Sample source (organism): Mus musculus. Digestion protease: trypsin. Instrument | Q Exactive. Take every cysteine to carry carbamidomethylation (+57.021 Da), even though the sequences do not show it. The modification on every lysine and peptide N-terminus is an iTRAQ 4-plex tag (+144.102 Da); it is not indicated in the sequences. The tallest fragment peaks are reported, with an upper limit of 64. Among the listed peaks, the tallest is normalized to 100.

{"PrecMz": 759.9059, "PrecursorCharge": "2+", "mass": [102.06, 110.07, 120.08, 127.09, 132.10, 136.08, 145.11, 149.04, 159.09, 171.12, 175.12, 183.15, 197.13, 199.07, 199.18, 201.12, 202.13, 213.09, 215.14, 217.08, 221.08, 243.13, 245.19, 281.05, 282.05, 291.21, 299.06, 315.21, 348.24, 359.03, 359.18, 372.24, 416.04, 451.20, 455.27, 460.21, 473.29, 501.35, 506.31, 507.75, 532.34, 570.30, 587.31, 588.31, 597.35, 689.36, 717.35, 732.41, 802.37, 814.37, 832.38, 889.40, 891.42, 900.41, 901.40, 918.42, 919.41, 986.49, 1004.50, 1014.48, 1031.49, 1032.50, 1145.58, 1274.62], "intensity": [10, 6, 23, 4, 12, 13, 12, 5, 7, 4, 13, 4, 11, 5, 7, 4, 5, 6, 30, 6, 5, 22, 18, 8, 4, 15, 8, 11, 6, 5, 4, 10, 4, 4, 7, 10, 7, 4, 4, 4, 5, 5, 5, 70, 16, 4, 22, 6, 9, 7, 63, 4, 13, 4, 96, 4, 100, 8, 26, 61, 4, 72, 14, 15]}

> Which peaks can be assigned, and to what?
102.06 Imm-E
132.10 y1
145.11 intact tag
199.07 internal TD-H2O
201.12 internal SL
202.13 b1
215.14 internal IE-CO
217.08 internal TD
243.13 internal IE
245.19 y2
315.21 b2
372.24 b3
455.27 b4-H2O
473.29 b4
570.30 b5-H2O
588.31 b5
689.36 a6
717.35 b6
814.37 b7-H2O
832.38 b7
891.42 a8
901.40 b8-H2O
919.41 b8
1004.50 a9
1014.48 b9-H2O
1032.50 b9
1145.58 b10
1274.62 b11

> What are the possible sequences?
GLGTDEDSLIEII
How sure: almost certain

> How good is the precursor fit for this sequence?
The m/z should be 759.9046 in theory, so the error is +1.7 ppm.

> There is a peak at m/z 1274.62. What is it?
m/z 1274.62 is b11: the first 11 residues (GLGTDEDSLIE), charge 1+.

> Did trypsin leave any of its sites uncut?
No site was missed.

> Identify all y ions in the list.
y1 and y2.